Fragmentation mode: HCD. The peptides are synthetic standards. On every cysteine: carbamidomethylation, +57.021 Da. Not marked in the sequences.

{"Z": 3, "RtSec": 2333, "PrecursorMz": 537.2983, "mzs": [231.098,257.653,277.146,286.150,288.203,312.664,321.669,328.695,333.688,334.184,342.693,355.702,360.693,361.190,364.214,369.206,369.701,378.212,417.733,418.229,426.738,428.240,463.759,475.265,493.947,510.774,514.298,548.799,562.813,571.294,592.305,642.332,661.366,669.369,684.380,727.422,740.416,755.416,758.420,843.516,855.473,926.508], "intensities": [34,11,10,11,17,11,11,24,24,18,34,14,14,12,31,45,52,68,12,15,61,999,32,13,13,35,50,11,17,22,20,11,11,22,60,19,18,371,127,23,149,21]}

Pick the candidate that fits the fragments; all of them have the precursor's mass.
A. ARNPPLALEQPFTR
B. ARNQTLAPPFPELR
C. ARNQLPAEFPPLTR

Choose B, ARNQTLAPPFPELR.

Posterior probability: 99%
What each peak is: 288.203 y2, 514.298 y4, 257.653 y4^2, 661.366 y5, 758.420 y6, 855.473 y7, 428.240 y7^2, 926.508 y8, 463.759 y8^2, 571.294 b5, 286.150 b5^2, 684.380 b6, 342.693 b6^2, 755.416 b7, 378.212 b7^2, 426.738 b8^2, 475.265 b9^2, 548.799 b10^2, 740.416 y6-H2O, 277.146 b5-H2O^2, 333.688 b6-H2O^2, 369.206 b7-H2O^2, 369.701 b7-NH3^2, 417.733 b8-H2O^2, 418.229 b8-NH3^2, 727.422 a7